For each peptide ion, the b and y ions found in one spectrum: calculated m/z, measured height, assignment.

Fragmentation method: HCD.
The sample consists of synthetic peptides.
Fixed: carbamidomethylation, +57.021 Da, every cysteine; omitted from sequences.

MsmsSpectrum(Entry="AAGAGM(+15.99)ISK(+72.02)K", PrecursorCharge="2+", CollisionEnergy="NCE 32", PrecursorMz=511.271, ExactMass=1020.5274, mass_to_charge=[143.081, 147.113, 200.103, 271.140, 328.162, 347.229, 376.205, 411.723, 434.261, 440.234, 475.752, 547.345, 588.281, 694.380, 751.402, 822.439, 875.429, 879.460, 950.498], rel_int=[852, 999, 938, 107, 118, 157, 105, 49, 762, 190, 217, 189, 32, 158, 703, 108, 73, 659, 36], label=["b2", "y1", "b3", "b4", "b5", "y2", "y6++", "y7++", "y3", "y8++", "y9++", "y4", "b7", "y5", "y6", "y7", "b9", "y8", "y9"])

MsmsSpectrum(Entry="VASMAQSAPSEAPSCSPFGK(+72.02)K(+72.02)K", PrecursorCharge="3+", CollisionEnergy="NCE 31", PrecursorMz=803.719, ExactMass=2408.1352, mass_to_charge=[147.113, 171.113, 258.145, 347.229, 424.747, 460.222, 547.345, 588.281, 604.366, 640.321, 675.313, 675.840, 746.350, 751.435, 848.488, 911.438, 930.435, 935.520, 1010.986, 1059.478, 1130.515, 1132.022, 1279.635, 1314.599, 1350.672], rel_int=[518, 272, 344, 404, 532, 402, 80, 261, 521, 28, 108, 60, 363, 86, 999, 41, 41, 490, 34, 311, 85, 34, 15, 12, 31], label=["y1", "b2", "b3", "y2", "y6++", "b5", "y3", "b6", "y4", "y10++", "b7", "y11++", "b8", "y5", "y6", "y16++", "b10", "y7", "y18++", "b11", "b12", "b21++", "y10", "b14", "y11"])

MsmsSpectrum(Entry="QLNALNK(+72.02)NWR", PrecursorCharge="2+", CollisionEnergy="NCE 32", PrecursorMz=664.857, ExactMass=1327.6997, mass_to_charge=[175.119, 242.150, 356.193, 361.198, 395.204, 427.230, 451.746, 475.241, 487.264, 540.314, 600.828, 654.357, 675.357, 789.400, 902.484, 968.516, 973.521, 1087.564, 1200.648], rel_int=[273, 319, 116, 177, 26, 71, 22, 248, 11, 22, 12, 6, 290, 999, 589, 1, 335, 941, 81], label=["y1", "b2", "b3", "y2", "y5++", "b4", "y6++", "y3", "y7++", "b5", "y9++", "b6", "y4", "y5", "y6", "b8", "y7", "y8", "y9"])

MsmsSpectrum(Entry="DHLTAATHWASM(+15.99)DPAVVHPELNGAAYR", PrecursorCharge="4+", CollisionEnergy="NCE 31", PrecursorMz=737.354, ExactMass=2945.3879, mass_to_charge=[127.050, 175.119, 253.093, 269.143, 283.140, 305.153, 338.182, 366.177, 424.206, 447.227, 467.225, 495.754, 517.246, 517.561, 537.278, 552.765, 564.283, 596.281, 609.299, 613.817, 651.321, 663.352, 669.798, 698.870, 710.347, 727.312, 746.357, 747.397, 764.405, 804.046, 804.910, 811.357, 823.053, 827.397, 847.406, 861.080, 878.428, 893.448, 898.775, 921.944, 944.461, 957.462, 978.955, 990.500, 1050.502, 1104.522, 1127.559, 1148.544, 1226.628, 1493.786, 1608.813, 1819.843], rel_int=[9, 356, 999, 27, 36, 16, 37, 375, 130, 20, 64, 103, 82, 50, 170, 45, 171, 90, 63, 58, 121, 9, 39, 48, 223, 119, 53, 332, 202, 10, 75, 178, 43, 27, 91, 59, 71, 72, 135, 179, 7, 323, 47, 829, 124, 6, 186, 4, 54, 8, 36, 10], label=["b2++", "y1", "b2", "y5++", "b8+++", "b6++", "y2", "b3", "b8++", "y8++", "b4", "y9++", "b9++", "b14+++", "y5", "b10++", "y10++", "b11++", "b6", "y11++", "y6", "y12++", "b12++", "y13++", "b7", "b13++", "y20+++", "y14++", "y7", "b22+++", "y15++", "b15++", "b23+++", "y23+++", "b8", "y24+++", "y16++", "y8", "y25+++", "y17++", "y26+++", "y18++", "b18++", "y9", "y19++", "b10", "y10", "b21++", "y11", "y14", "y15", "b17"])

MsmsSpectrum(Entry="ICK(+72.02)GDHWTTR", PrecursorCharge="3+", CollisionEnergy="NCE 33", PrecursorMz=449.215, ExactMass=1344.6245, mass_to_charge=[175.119, 276.167, 350.680, 377.214, 408.193, 436.704, 474.238, 536.762, 563.294, 700.353, 815.379, 872.401, 1072.517], rel_int=[379, 179, 235, 610, 52, 263, 9, 630, 812, 751, 159, 999, 104], label=["y1", "y2", "y5++", "y3", "y6++", "y7++", "b3", "y8++", "y4", "y5", "y6", "y7", "y8"])

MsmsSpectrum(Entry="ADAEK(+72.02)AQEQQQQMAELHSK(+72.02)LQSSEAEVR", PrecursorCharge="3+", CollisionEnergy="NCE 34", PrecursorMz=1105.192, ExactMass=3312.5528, mass_to_charge=[175.119, 187.071, 258.108, 274.187, 387.151, 587.267, 777.374, 905.432, 1018.516, 1218.632, 1264.606, 1305.664, 1364.154, 1442.723, 1555.807, 1684.850], rel_int=[999, 334, 566, 318, 235, 470, 341, 626, 694, 326, 184, 778, 379, 663, 320, 323], label=["y1", "b2", "b3", "y2", "b4", "b5", "y7", "y8", "y9", "y10", "y21++", "y11", "y23++", "y12", "y13", "y14"])

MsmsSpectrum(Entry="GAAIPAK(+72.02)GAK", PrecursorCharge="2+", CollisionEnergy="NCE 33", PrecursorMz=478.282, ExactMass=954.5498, mass_to_charge=[129.066, 147.113, 200.103, 218.150, 275.171, 313.187, 322.192, 378.734, 405.229, 475.287, 546.325, 643.377, 756.461, 827.499], rel_int=[139, 30, 474, 6, 47, 28, 165, 9, 7, 137, 71, 999, 54, 31], label=["b2", "y1", "b3", "y2", "y3", "b4", "y6++", "y7++", "b9++", "y4", "y5", "y6", "y7", "y8"])

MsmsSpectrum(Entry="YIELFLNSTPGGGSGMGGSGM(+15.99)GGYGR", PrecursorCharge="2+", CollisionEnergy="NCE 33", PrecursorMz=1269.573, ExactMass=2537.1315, mass_to_charge=[175.119, 232.140, 277.155, 395.204, 406.197, 452.225, 509.247, 519.281, 666.350, 729.298, 779.434, 914.378, 1102.440, 1303.515, 1457.590, 1558.637, 1645.669, 1759.712], rel_int=[105, 82, 591, 90, 799, 76, 243, 268, 211, 144, 66, 135, 77, 88, 999, 123, 134, 163], label=["y1", "y2", "b2", "y3", "b3", "y4", "y5", "b4", "b5", "y17++", "b6", "y10", "y12", "y15", "y17", "y18", "y19", "y20"])

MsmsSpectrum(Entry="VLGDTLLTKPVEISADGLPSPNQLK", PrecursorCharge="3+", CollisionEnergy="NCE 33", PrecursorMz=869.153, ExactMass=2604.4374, mass_to_charge=[147.113, 213.160, 260.197, 270.181, 300.179, 385.208, 388.255, 392.222, 448.764, 486.256, 502.298, 599.340, 599.351, 686.383, 712.424, 783.436, 813.472, 832.946, 855.470, 896.520, 896.994, 941.567, 947.518, 953.541, 1068.568, 1137.688, 1139.605, 1168.639, 1197.150, 1226.638, 1266.730, 1339.722, 1379.814, 1468.764, 1664.885, 1709.932, 1823.016], rel_int=[41, 133, 27, 44, 11, 42, 35, 104, 7, 47, 21, 418, 418, 103, 41, 999, 26, 10, 10, 39, 20, 12, 22, 128, 121, 13, 68, 22, 29, 98, 61, 29, 34, 23, 68, 12, 9], label=["y1", "b2", "y2", "b3", "y5++", "b4", "y3", "y7++", "y8++", "b5", "y4", "b6", "y5", "y6", "b7", "y7", "b8", "y16++", "b17++", "y8", "y17++", "b9", "y18++", "y9", "y10", "b11", "y11", "y22++", "y23++", "y12", "b12", "y13", "b13", "y14", "y16", "b17", "b18"])